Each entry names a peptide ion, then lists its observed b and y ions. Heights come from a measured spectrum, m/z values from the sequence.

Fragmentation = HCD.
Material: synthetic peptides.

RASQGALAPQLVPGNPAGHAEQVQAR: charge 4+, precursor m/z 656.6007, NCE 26
175.119 2 y1
246.156 2 y2
286.151 1 b6^2
342.693 3 b7^2
374.215 1 y3
378.212 4 b8^2
401.214 1 y7^2
426.738 1 b9^2
469.744 1 y8^2
473.283 1 y4
477.908 8 y14^3
490.767 9 b10^2
498.254 1 y9^2
500.258 1 b5
510.931 1 y15^3
547.309 13 b11^2
571.295 7 b6
582.299 8 y11^2
596.844 2 b12^2
601.342 1 y5
623.662 22 y18^3
639.321 3 y12^2
647.341 1 y19^3
667.832 3 y13^2
673.881 1 b14^2
684.379 12 b7
716.358 100 y14^2
730.384 2 y6
755.416 44 b8
765.892 15 y15^2
793.416 1 b24^3
801.421 2 y7
822.434 8 y16^2
886.464 1 y17^2
934.990 8 y18^2
938.480 1 y8
970.508 1 y19^2
980.527 9 b10
995.502 2 y9
1066.539 1 y10
1093.611 3 b11
1163.592 2 y11
1192.680 2 b12
1431.709 2 y14

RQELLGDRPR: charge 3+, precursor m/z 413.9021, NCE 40
175.119 57 y1
214.640 52 y3^2
272.172 53 y2
285.167 28 b2
300.664 9 y5^2
357.206 8 y6^2
413.748 15 y7^2
414.210 100 b3
428.273 8 y3
478.270 14 y8^2
484.767 5 b8^2
527.294 54 b4
533.294 6 b9^2
542.299 29 y9^2
543.300 3 y4
600.321 14 y5
640.378 4 b5
697.399 10 b6
713.405 4 y6
812.426 16 b7

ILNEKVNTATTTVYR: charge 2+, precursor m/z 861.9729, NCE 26
175.119 15 y1
227.175 13 b2
341.218 20 b3
437.251 8 y3
470.261 26 b4
538.298 7 y4
598.356 19 b5
627.346 29 y11^2
639.346 5 y5
691.867 16 y12^2
697.424 40 b6
740.394 19 y6
748.889 62 y13^2
805.431 29 y14^2
811.431 35 y7
912.479 29 y8
1026.521 100 y9
1125.590 83 y10
1253.685 23 y11
1382.727 7 y12
1496.770 5 y13

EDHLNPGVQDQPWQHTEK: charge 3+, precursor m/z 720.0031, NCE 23
147.113 9 y1
276.155 5 y2
377.203 10 y3
382.136 23 b3
431.706 20 b8^2
463.230 70 y7^2
495.220 24 b4
495.736 8 b9^2
514.262 22 y4
527.259 50 y8^2
553.249 12 b10^2
584.773 10 y9^2
609.263 64 b5
617.278 21 b11^2
642.321 13 y5
648.802 16 y10^2
665.805 5 b12^2
698.336 4 y11^2
706.315 3 b6
726.847 4 y12^2
758.844 3 b13^2
763.337 19 b7
775.373 79 y13^2
828.400 14 y6
832.395 59 y14^2
862.405 37 b8
888.937 30 y15^2
891.403 13 b15^2
925.453 100 y7
990.464 11 b9
1006.448 19 b17^2
1053.511 4 y8
1105.491 39 b10
1168.538 17 y9
1233.549 14 b11
1296.597 5 y10

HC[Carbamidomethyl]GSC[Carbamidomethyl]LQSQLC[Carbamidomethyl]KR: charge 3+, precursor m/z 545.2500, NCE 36
175.119 31 y1
298.097 24 b2
301.594 5 b5^2
303.214 7 y2
358.136 5 b6^2
442.150 14 b4
463.245 30 y3
576.329 38 y4
602.181 83 b5
704.387 24 y5
715.265 34 b6
748.842 10 y12^2
791.419 100 y6
843.324 8 b7
919.478 41 y7
1032.562 7 y8
1058.414 6 b9